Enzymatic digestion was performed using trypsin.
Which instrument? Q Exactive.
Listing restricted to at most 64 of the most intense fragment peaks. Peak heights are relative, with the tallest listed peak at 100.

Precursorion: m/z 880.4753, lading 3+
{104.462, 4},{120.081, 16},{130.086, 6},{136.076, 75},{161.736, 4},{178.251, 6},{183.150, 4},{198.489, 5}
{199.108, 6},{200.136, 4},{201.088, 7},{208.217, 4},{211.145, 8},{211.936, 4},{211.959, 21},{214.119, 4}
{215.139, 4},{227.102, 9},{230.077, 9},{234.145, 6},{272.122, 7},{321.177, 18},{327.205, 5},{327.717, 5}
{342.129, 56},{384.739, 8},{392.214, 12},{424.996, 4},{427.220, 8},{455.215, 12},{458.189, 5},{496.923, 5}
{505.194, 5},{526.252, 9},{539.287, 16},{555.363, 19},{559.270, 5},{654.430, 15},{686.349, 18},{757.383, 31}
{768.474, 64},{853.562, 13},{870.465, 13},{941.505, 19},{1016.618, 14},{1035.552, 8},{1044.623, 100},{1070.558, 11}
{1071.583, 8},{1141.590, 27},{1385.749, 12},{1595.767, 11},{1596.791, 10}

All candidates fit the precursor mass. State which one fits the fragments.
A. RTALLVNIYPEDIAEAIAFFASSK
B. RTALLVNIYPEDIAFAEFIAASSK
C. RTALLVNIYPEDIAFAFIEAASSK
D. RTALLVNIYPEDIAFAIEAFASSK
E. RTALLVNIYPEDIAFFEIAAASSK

Answer: A (RTALLVNIYPEDIAEAIAFFASSK). b and y ions matched to peaks: 18 for A, 13 for B, 13 for C, 14 for D and 13 for E.

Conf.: 99%
Matched peaks:
120.08	immonium F
130.09	y1-NH3
136.08	immonium Y
199.11	PE-CO internal
201.09	AE internal
214.12	VN internal
227.10	PE internal
234.15	y2
272.12	AEA internal
321.18	y3
327.21	LVN internal
327.72	b6²⁺
342.13	PED internal
384.74	b7²⁺
392.21	y4
427.22	y8-NH3²⁺
455.22	PEDI internal
505.19	YPED internal
526.25	PEDIA internal
539.29	y5
555.36	b5
654.43	b6
686.35	y6
757.38	y7
768.47	b7
870.47	y8
941.51	y9
1044.62	b9
1070.56	y10
1141.59	y11
1385.75	b12
1595.77	y15